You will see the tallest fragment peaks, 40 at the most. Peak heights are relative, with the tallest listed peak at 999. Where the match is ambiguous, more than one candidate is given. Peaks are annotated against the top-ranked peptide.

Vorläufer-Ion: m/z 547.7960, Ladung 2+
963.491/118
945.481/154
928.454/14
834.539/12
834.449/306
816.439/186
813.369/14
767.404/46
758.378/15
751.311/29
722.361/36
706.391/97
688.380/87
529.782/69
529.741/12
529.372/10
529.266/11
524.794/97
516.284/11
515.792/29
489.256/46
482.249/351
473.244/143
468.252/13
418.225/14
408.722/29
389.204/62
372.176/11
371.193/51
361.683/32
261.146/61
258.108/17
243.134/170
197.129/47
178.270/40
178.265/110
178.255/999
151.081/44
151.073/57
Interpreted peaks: 243.134 [y2-H2O], 258.108 [int. QE], 261.146 [y2], 371.193 [y3-H2O], 372.176 [y3-NH3], 389.204 [y3], 408.722 [b7-H2O(2+)], 473.244 [b8-H2O(2+)], 482.249 [b8(2+)], 688.380 [b6-H2O], 706.391 [b6], 767.404 [y6], 816.439 [b7-H2O], 834.449 [b7], 945.481 [b8-H2O], 963.491 [b8]
Proposed peptides:
* EVVHQLQEI, 98%
Chemical formula: C48H79N13O16
Matched intensity: 52%
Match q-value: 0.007
Protein: Cyclin-G-associated kinase (GAK, O14976)
Position in protein: 308-316
Taxon: Homo sapiens
Neutral mass: 1093.577 Da

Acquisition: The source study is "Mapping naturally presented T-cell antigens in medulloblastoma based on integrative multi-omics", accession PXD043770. The sample was obtained from Homo sapiens. Tissue lysed in CHAPS buffer; HLA-I (W6/32) and HLA-II (Tü39/L243) immunoaffinity purification, TFA elution, ultrafiltration; some ZipTip C18 desalted, others direct injection; label-free DDA on Orbitrap Fusion Lumos. Experimental condition: material: brain tumor tissue; clinical group: medulloblastoma; extract: HLA class I immunoprecipitation (W6/32). The experiment did not involve protease digestion of the sample. These are CID spectra acquired on Orbitrap Fusion Lumos.